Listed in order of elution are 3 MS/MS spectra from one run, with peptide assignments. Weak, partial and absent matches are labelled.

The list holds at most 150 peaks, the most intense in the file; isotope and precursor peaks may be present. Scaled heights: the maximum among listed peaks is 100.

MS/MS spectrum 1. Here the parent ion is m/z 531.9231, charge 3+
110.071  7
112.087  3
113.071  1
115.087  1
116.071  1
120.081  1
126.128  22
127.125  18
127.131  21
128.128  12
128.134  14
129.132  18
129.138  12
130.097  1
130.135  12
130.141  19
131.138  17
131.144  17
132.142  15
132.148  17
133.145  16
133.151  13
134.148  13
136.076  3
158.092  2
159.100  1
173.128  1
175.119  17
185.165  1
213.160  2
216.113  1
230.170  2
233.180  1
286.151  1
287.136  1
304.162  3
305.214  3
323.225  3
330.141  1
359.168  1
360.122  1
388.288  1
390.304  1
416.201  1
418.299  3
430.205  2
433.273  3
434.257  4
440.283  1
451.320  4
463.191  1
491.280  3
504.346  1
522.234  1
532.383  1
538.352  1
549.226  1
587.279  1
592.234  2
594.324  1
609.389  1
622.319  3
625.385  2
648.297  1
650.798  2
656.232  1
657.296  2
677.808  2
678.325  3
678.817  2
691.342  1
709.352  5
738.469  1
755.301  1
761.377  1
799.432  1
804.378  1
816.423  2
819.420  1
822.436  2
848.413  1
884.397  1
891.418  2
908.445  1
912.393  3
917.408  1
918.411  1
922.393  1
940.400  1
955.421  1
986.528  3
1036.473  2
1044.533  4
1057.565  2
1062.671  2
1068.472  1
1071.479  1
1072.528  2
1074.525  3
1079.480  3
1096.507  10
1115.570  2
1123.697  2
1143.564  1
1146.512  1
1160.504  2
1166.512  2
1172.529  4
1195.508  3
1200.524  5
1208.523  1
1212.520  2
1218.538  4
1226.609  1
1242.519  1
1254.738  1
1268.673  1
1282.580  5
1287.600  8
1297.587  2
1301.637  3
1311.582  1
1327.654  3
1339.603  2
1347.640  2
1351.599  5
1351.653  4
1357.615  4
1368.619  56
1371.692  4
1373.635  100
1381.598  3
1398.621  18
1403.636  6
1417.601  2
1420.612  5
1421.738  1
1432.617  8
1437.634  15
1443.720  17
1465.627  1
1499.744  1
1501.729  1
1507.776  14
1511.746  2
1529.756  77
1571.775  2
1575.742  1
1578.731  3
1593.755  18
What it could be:
1. [+304.2071]-EGMSIVEAM[+15.9949]ER, carrying a sodium ion in place of a proton (+21.982 Da) at an undetermined site - 0.40
2. other - 0.60
Annotated peaks: y_1+ 175.119 | y_2+ 304.162 | y_4+ 522.234 | y_10+ 1160.504 | b_1+ 434.257 | b_2+ 491.280 | b_3+ 622.319 | b_4+ 709.352 | b_5+ 822.436 | b_7+ 1072.528 | b_8+ 1143.564 | y_1-NH3+ 158.092 | y_2-H2O+ 286.151 | y_2-NH3+ 287.136 | y_5-NH3+ 656.232 | y_6-NH3+ 755.301 | y_8-CH4SO+ 908.445 | y_8-NH3+ 955.421 | y_10-CH4SO+ 1096.507 | b_4-H2O+ 691.342 | b_9-CH4SO+ 1226.609 | a_3+ 594.324 | a_7+ 1044.533 | a_8+ 1115.570 | parent+ 1593.755 | Imm-R-NH3 112.087 | whole tag 305.214 | reporter ion 126.128 | reporter ion 127.125 | reporter ion 127.131 | reporter ion 128.128 | reporter ion 128.134 | reporter ion 129.132 | reporter ion 129.138 | reporter ion 130.135 | reporter ion 130.141 | reporter ion 131.138 | reporter ion 131.144 | reporter ion 132.142 | reporter ion 132.148 | reporter ion 133.145 | reporter ion 133.151 | reporter ion 134.148

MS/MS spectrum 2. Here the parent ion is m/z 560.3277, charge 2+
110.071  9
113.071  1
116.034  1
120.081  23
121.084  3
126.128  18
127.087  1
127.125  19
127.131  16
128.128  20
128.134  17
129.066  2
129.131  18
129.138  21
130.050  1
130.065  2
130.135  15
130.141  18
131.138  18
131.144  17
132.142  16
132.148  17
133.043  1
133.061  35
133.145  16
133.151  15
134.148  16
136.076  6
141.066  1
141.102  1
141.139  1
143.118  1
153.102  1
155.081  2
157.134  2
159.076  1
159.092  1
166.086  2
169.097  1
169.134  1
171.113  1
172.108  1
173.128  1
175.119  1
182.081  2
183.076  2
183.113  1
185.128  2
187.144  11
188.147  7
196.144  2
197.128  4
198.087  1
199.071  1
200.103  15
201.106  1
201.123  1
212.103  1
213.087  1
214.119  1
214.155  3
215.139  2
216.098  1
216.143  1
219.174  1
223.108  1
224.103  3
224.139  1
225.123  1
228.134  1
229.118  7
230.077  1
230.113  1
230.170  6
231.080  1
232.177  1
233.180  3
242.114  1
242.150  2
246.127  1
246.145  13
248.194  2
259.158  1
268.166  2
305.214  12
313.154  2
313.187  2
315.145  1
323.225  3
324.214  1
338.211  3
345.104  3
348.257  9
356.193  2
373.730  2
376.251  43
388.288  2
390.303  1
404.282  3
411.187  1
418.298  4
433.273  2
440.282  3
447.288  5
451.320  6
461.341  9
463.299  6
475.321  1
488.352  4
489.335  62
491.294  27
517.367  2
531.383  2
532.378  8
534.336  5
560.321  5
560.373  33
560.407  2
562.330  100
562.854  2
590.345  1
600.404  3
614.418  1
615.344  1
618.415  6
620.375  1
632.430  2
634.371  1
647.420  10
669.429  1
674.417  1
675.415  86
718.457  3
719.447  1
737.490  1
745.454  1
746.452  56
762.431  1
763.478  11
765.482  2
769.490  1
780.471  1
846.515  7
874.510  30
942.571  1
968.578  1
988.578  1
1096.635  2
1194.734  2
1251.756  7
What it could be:
1. [+304.2071]-WAIAQLN - 0.85
2. other - 0.15
Error: -0.0 ppm | Stretches of unproven order: L6-N7
Annotated peaks: y_2+ 246.145 | b_1+ 491.294 | b_2+ 562.330 | b_3+ 675.415 | b_4+ 746.452 | b_5+ 874.510 | y_1-NH3+ 116.034 | y_2-H2O+ 228.134 | y_2-NH3+ 229.118 | y_3-H2O+ 356.193 | a_1+ 463.299 | a_2+ 534.336 | a_3+ 647.420 | a_4+ 718.457 | a_5+ 846.515 | int. AI-CO 157.134 | int. AQ-CO 172.108 | int. AI 185.128 | int. AQ 200.103 | int. QL-CO 214.155 | int. QL 242.150 | int. IAQ 313.187 | Imm-W 159.092 | whole tag 305.214 | reporter ion 126.128 | reporter ion 127.125 | reporter ion 127.131 | reporter ion 128.128 | reporter ion 128.134 | reporter ion 129.131 | reporter ion 129.138 | reporter ion 130.135 | reporter ion 130.141 | reporter ion 131.138 | reporter ion 131.144 | reporter ion 132.142 | reporter ion 132.148 | reporter ion 133.145 | reporter ion 133.151 | reporter ion 134.148 | int. AQ 13C 201.106

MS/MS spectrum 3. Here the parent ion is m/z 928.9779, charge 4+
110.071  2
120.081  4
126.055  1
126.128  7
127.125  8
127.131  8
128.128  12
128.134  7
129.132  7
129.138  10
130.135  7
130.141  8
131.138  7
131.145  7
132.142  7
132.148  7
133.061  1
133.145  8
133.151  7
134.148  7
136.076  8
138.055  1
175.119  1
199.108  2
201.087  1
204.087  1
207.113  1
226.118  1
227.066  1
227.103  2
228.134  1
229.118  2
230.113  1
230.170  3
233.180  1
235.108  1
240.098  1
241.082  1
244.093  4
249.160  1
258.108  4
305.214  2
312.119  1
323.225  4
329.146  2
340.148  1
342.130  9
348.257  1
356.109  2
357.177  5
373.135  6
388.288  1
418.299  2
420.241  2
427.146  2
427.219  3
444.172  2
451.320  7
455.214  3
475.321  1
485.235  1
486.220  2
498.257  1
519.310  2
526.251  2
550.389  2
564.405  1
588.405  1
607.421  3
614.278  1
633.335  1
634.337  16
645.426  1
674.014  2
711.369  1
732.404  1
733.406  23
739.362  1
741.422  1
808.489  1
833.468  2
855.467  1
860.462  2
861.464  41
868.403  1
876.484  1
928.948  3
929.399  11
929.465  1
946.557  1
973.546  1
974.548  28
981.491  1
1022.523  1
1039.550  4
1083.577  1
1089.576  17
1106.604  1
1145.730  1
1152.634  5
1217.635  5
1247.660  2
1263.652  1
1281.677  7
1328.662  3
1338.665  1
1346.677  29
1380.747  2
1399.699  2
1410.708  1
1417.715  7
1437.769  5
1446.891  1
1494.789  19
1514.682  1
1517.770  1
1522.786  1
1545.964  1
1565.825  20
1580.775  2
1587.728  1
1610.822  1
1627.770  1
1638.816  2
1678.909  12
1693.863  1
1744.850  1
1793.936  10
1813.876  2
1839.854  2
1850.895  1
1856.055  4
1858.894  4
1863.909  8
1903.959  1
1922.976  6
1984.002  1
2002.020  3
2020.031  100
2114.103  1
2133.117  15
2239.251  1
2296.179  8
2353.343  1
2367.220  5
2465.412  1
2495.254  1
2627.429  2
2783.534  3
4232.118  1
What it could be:
1. [+304.2071]-DVDVQIDQEAYLPEDIAGGVEIYN[-17.0265]GDRK[+304.2071] - 0.70
2. other - 0.30
Annotated peaks: y_1+ 451.320 | y_2+ 607.421 | y_5+ 876.484 | y_6+ 1039.550 | y_7+ 1152.634 | y_8+ 1281.677 | y_9+ 1380.747 | y_10+ 1437.769 | y_11+ 1494.789 | y_12+ 1565.825 | y_13+ 1678.909 | y_14+ 1793.936 | y_15+ 1922.976 | y_16+ 2020.031 | y_16+++ 674.014 | y_17+ 2133.117 | y_18+ 2296.179 | y_19+ 2367.220 | b_1+ 420.241 | b_2+ 519.310 | b_3+ 634.337 | b_4+ 733.406 | b_5+ 861.464 | b_6+ 974.548 | b_7+ 1089.576 | b_8+ 1217.635 | b_9+ 1346.677 | b_10+ 1417.715 | b_11+ 1580.775 | b_12+ 1693.863 | y_6-NH3+ 1022.523 | y_16-H2O+ 2002.020 | y_27-NH3++ 1638.816 | b_9-H2O+ 1328.662 | b_10-H2O+ 1399.699 | a_5+ 833.468 | a_6+ 946.557 | int. PE-CO 199.108 | int. EA 201.087 | int. AY-CO 207.113 | int. PE 227.103 | int. VQ 228.134 | int. ID 229.118 | int. QE-CO 230.113 | int. AY 235.108 | int. QE-H2O 240.098 | int. DQ 244.093 | int. QE 258.108 | int. QEA 329.146 | int. PED 342.130 | int. QID 357.177 | int. DQE 373.135 | int. DQEA 444.172 | int. LPED 455.214 | int. QIDQ 485.235 | int. IDQE 486.220 | int. PEDIA 526.251 | Imm-Y 136.076 | whole tag 305.214 | reporter ion 126.128 | reporter ion 127.125 | reporter ion 127.131 | reporter ion 128.128 | reporter ion 128.134 | reporter ion 129.132 | reporter ion 129.138 | reporter ion 130.135 | reporter ion 130.141 | reporter ion 131.138 | reporter ion 131.145 | reporter ion 132.142 | reporter ion 132.148 | reporter ion 133.145 | reporter ion 133.151 | reporter ion 134.148

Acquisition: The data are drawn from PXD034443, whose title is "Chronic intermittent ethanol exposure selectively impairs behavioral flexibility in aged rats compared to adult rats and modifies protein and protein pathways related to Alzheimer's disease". The sample comes from Rattus norvegicus. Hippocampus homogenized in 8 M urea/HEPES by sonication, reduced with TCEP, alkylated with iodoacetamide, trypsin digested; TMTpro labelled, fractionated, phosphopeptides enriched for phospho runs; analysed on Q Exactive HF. The sample: material: hippocampus; time: young adult (8 weeks old at start); tmt mix: ethanol gavage and water gavage rats; fraction: 13. Protein cleavage by trypsin. Instrument for these spectra: Q Exactive HF.